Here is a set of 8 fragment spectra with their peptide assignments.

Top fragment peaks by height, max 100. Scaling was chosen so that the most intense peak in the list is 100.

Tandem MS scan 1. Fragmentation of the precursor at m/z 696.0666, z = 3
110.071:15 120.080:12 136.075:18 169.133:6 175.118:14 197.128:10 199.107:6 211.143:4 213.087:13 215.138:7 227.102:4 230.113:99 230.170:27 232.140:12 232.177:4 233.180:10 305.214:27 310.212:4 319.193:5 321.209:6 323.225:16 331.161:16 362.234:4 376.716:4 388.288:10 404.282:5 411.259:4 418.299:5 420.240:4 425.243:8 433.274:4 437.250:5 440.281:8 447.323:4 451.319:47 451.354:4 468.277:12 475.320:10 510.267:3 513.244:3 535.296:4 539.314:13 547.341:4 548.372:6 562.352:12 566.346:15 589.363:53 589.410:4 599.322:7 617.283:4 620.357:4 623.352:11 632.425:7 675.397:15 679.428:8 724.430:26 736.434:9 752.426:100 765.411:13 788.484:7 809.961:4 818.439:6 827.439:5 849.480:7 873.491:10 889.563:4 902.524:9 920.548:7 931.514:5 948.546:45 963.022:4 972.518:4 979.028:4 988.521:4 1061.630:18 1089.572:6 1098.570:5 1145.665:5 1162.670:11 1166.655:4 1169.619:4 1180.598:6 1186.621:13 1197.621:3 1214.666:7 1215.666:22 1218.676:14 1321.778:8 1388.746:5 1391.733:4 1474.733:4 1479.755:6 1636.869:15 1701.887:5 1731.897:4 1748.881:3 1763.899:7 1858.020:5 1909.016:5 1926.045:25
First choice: (tmtpro)-YAPEFREPLIDK(tmtpro) - high
Calculated monoisotopic mass: 2085.1756 Da; Bonds covered: 7 of 11; From protein: Small ribosomal subunit protein uS7m (Mrps7, Q80X85); Precursor neutral mass: 2085.178 Da; Order not fixed by the main ion series: P3-E4, F5-E7, P8-L9
Explained peaks: immonium F (120.080); immonium Y (136.075); cleaved tag (305.214); a1 (440.281); y1 (451.319); b1 (468.277); b2 (539.314); y2 (566.346); y3 (679.428); b4 (765.411); y11++ (809.961); b11++ (818.439); y5 (889.563); a7 (1169.619); b7-NH3 (1180.598); b7 (1197.621); y8 (1321.778)

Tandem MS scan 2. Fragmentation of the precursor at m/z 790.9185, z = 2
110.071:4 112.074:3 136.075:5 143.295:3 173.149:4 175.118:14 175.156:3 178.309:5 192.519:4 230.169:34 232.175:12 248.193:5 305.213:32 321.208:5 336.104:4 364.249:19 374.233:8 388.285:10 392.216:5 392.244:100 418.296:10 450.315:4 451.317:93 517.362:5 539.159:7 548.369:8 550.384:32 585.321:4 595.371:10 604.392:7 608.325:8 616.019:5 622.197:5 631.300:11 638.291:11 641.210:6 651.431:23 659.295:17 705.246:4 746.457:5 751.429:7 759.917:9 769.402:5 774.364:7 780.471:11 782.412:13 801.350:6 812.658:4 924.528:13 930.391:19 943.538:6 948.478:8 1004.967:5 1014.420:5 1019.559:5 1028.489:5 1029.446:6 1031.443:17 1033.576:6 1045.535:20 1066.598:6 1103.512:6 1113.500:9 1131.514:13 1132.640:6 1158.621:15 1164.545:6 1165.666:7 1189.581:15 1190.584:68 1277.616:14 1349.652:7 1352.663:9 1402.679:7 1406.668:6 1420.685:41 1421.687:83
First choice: [+304.2071]-SPC[+45.9877]YETVK[+304.2071] - fairly high
From protein: Tetraspanin-4 (Tspan4, Q9DCK3); Precursor neutral mass: 1579.822 Da
Explained peaks: immonium Y (136.075); cleaved tag (305.213); a1 (364.249); b1 (392.244); y1 (451.317); internal PC[+45.9877]YE (539.159); y2 (550.384); b3 (638.291); y3 (651.431); y4 (780.471); b4 (801.350); b5 (930.391); y5 (943.538); b6 (1031.443); y7 (1189.581)

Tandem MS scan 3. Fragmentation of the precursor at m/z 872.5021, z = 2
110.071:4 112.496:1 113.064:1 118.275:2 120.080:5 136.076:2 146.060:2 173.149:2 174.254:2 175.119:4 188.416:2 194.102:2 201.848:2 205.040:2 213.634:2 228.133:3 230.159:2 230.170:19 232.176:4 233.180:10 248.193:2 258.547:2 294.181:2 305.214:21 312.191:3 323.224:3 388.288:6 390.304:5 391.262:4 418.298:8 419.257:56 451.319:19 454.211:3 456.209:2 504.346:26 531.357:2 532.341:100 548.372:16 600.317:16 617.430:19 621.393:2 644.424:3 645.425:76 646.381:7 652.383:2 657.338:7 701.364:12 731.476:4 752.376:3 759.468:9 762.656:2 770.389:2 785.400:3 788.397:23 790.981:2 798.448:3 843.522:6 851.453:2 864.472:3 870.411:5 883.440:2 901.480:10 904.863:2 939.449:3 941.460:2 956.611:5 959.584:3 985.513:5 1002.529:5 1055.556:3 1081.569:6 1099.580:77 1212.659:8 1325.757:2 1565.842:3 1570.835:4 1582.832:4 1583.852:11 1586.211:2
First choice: [+304.2071]-NLIPTISTC[+45.9877]K[+304.2071] - fairly high
From protein: 4-galactosyl-N-acetylglucosaminide 3-alpha-L-fucosyltransferase 9 (Fut9, O88819); Precursor neutral mass: 1742.990 Da
Explained peaks: internal IPT-H2O (294.181); cleaved tag (305.214); internal IPT (312.191); a1 (391.262); b1 (419.257); y1 (451.319); a2 (504.346); b2 (532.341); y2 (600.317); a3 (617.430); b3 (645.425); y3 (701.364); y4-H2O (770.389); y4 (788.397); b5 (843.522); y5 (901.480); b6 (956.611); y6 (1002.529); y7-H2O (1081.569); y7 (1099.580); y8 (1212.659); y9 (1325.757)

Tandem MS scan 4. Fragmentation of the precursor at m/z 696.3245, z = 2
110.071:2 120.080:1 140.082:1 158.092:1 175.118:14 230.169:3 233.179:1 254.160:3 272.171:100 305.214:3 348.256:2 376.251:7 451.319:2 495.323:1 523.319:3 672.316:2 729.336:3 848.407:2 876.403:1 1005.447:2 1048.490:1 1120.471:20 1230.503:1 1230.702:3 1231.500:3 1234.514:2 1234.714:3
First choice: [+304.2071]-AFC[+45.9877]GFEDPR - fairly high
From protein: Plectin (Plec, Q9QXS1); Precursor neutral mass: 1390.634 Da
Explained peaks: immonium F (120.080); y1-NH3 (158.092); y1 (175.118); y2-H2O (254.160); y2 (272.171); cleaved tag (305.214); a1 (348.256); b1 (376.251); a2 (495.323); b2 (523.319); b3 (672.316); b4 (729.336); a5 (848.407); b5 (876.403); b6 (1005.447); b7 (1120.471)

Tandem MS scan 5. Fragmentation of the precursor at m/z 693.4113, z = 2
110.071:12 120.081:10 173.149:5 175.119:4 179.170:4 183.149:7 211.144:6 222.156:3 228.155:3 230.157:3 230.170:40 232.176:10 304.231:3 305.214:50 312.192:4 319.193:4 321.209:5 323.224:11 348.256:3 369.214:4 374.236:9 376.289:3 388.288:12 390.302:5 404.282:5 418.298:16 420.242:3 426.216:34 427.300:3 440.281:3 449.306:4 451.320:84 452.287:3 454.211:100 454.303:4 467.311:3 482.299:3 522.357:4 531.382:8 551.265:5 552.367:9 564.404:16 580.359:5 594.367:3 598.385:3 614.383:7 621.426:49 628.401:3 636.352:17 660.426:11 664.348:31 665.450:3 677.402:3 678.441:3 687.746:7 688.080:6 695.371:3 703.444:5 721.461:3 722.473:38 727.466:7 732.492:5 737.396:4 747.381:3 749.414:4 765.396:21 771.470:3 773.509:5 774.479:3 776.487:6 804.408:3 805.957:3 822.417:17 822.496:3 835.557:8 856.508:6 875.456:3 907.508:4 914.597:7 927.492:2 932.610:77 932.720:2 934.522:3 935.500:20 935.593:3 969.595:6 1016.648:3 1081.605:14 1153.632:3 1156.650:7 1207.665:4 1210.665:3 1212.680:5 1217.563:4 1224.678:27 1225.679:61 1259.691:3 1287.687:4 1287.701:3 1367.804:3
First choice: [+304.2071]-C[+45.9877]PLTGLK[+304.2071] - fairly high
From protein: Trafficking protein particle complex 8 (Trappc8, A0A286YCX6); Precursor neutral mass: 1384.808 Da
Explained peaks: internal PL-CO (183.149); internal PL (211.144); cleaved tag (305.214); internal PLT (312.192); internal PLTG (369.214); a1 (426.216); y1 (451.320); b1 (454.211); internal PLTGL (482.299); b2 (551.265); y2 (564.404); y3 (621.426); a3 (636.352); b3 (664.348); y4 (722.473); a4 (737.396); b4-H2O (747.381); b4 (765.396); b5-H2O (804.408); b5 (822.417); y5 (835.557); a6 (907.508); y6-H2O (914.597); y6 (932.610); b6 (935.500)

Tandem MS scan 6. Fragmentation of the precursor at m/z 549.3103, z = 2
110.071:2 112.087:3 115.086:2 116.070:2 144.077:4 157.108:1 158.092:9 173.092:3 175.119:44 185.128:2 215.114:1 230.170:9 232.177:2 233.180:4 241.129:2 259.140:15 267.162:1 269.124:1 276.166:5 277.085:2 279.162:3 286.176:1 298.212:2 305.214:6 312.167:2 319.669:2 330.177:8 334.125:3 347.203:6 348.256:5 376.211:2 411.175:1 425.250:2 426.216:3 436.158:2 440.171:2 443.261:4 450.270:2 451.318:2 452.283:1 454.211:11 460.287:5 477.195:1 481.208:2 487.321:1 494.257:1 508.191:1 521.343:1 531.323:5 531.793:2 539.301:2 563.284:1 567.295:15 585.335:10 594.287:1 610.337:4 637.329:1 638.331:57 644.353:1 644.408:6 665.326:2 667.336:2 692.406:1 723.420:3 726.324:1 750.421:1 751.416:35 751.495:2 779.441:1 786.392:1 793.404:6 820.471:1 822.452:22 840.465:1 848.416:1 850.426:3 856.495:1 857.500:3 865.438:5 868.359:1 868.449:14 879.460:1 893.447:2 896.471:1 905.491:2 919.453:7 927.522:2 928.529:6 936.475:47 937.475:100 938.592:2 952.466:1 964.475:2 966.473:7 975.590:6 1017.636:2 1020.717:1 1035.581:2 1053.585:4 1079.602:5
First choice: [+304.2071]-C[+45.9877]LALATR - fairly high
Precursor neutral mass: 1096.606 Da
Explained peaks: immonium R-NH3 (112.087); y1-H2O (157.108); y1-NH3 (158.092); internal AT (173.092); y1 (175.119); internal LA (185.128); y2-NH3 (259.140); y2 (276.166); internal LAT (286.176); internal LAL (298.212); cleaved tag (305.214); y3-NH3 (330.177); y3 (347.203); a1 (426.216); y4-NH3 (443.261); b1 (454.211); y4 (460.287); y5 (531.323); a2 (539.301); b2 (567.295); a3 (610.337); b3 (638.331); y6 (644.408); a4 (723.420); b4 (751.416); b5 (822.452); b6-H2O (905.491)

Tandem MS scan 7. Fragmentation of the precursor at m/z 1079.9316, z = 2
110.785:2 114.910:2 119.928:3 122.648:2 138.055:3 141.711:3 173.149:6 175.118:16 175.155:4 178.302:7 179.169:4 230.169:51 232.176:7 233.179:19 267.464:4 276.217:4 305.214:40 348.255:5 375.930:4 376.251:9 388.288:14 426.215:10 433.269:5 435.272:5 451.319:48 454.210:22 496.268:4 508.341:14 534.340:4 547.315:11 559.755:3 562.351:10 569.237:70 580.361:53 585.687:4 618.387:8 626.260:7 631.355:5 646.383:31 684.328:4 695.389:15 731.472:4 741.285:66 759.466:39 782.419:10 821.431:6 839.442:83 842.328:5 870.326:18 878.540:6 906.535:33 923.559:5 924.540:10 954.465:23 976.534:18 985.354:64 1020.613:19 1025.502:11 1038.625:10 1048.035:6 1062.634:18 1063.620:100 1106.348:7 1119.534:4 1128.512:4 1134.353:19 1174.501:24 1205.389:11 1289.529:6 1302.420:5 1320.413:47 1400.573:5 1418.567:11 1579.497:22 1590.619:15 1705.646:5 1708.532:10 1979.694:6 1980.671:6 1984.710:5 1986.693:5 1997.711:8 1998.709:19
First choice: [+304.2071]-C[+45.9877]DGDEDC[+45.9877]ADGSDEK[+304.2071] - fairly high
From protein: Very low-density lipoprotein receptor (Vldlr, P98156); Precursor neutral mass: 2157.849 Da
Explained peaks: cleaved tag (305.214); a1 (426.215); y1 (451.319); b1 (454.210); y2-H2O (562.351); b2 (569.237); y2 (580.361); b3 (626.260); y3 (695.389); b4 (741.285); y4 (782.419); y5-H2O (821.431); y5 (839.442); a5 (842.328); b5 (870.326); y6 (954.465); b6 (985.354); y7 (1025.502); b7 (1134.353); y8 (1174.501); b8 (1205.389); y9 (1289.529); b9 (1320.413); y10 (1418.567); b12 (1579.497); y12 (1590.619); y13 (1705.646); b13 (1708.532)

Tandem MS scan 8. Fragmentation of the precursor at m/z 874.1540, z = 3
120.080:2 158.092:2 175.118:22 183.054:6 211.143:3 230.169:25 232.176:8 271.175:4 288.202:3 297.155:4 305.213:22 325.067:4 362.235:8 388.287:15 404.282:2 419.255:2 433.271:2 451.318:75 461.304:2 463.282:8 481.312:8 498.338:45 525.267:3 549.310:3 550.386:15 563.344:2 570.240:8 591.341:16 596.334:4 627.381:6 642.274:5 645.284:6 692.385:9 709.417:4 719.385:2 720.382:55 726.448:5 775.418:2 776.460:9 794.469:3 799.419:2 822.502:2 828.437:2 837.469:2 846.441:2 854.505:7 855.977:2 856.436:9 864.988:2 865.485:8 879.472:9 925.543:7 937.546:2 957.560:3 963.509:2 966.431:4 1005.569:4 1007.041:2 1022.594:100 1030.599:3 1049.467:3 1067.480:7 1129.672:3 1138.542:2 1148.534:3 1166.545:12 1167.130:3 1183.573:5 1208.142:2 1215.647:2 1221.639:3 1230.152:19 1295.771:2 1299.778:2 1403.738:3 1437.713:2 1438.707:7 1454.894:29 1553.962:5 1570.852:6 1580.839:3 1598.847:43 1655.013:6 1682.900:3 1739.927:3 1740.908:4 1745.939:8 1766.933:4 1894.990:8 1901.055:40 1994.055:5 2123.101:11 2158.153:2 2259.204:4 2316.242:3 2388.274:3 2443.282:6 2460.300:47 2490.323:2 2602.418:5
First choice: [+304.2071]-GTQEPC[+45.9877]TVK[+304.2071]PAQVEPLLR - fairly high
From protein: Nicotinate phosphoribosyltransferase (Naprt, Q8CC86); Precursor neutral mass: 2619.440 Da
Explained peaks: y1-NH3 (158.092); y1 (175.118); internal PL (211.143); y2-NH3 (271.175); y2 (288.202); internal PAQ (297.155); cleaved tag (305.213); b1 (362.235); b2 (463.282); y4-NH3 (481.312); y4 (498.338); internal PAQVE (525.267); a3 (563.344); b3 (591.341); y5 (627.381); a4 (692.385); y6-NH3 (709.417); b4 (720.382); y6 (726.448); b5-H2O (799.419); y7 (854.505); internal PC[+45.9877]TVK[+304.2071] (879.472); y8 (925.543); b6 (966.431); y9-NH3 (1005.569); y15-NH3++ (1007.041); y9 (1022.594); b7-H2O (1049.467); b7 (1067.480); b8-H2O (1148.534); b8 (1166.545); b16++ (1167.130); y10 (1454.894); y11 (1553.962); a9 (1570.852); b9-H2O (1580.839); b9 (1598.847); y12 (1655.013); b11 (1766.933); b12 (1894.990); y14 (1901.055); b13 (1994.055); b14 (2123.101); y16 (2158.153); y17 (2259.204)

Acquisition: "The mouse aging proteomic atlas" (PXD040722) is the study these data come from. The sample derives from Mus musculus. Digest: trypsin. The instrument in this experiment was Orbitrap Fusion Lumos.